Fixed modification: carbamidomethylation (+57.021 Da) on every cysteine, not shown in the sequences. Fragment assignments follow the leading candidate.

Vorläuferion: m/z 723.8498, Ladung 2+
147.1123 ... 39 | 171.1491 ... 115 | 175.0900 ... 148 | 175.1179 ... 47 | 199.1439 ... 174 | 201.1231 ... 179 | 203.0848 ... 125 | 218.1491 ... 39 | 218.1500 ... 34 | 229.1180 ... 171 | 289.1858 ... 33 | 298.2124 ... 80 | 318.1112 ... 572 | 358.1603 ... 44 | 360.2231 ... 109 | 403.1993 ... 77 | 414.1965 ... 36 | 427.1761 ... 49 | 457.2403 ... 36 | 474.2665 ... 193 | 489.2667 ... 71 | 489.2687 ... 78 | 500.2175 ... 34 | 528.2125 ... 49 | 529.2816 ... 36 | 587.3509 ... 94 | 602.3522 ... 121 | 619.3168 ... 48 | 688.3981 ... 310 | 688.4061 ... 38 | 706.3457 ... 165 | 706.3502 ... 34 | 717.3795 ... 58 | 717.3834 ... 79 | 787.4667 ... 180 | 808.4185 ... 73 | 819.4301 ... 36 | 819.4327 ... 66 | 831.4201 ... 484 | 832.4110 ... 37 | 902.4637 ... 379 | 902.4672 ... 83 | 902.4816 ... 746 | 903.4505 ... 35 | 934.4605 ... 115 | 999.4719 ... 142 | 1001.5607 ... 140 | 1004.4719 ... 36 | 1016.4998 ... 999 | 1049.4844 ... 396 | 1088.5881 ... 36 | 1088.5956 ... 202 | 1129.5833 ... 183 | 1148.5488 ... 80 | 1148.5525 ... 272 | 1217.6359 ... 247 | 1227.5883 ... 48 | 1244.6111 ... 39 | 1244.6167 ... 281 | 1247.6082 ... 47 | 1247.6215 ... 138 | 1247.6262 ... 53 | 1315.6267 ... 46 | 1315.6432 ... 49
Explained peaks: y1+ = 147.11, y2+ = 218.15, y3+ = 289.19, y4+ = 360.22, y5+ = 489.27, y6+ = 602.35, y7+ = 717.38, y8+ = 831.42, y9+ = 902.46, y10+ = 1016.50, y11+ = 1129.58, y12+ = 1244.61, y13+ = 1315.64, b2+ = 203.08, b3+ = 318.11, y2-NH3+ = 201.12, y10-NH3+ = 999.47, y12-NH3+ = 1227.59, b5-NH3+ = 528.21, a2+ = 175.09, internal DL = 229.12, internal DIE = 358.16, internal ADLN = 414.20
Likeliest peptide: MADLNANDIEAAAK (0.99)
Formula: C59H99N17O23S; Precursor error: +2.1 ppm; Matched intensity: 45%; Bonds covered: 13 of 13; Organism: Schaalia odontolytica; Observed mass: 1445.685 Da; Residues whose order the peaks leave open: none

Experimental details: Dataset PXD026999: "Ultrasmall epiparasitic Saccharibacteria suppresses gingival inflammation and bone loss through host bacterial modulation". Source species: Schaalia odontolytica. The sample: material: cell wall; medium: brain heart infusion (BHI) broth; time: 24 h growth; extract: mutanolysin-released cell wall proteins. Digested with trypsin. The spectra were recorded on Orbitrap Fusion.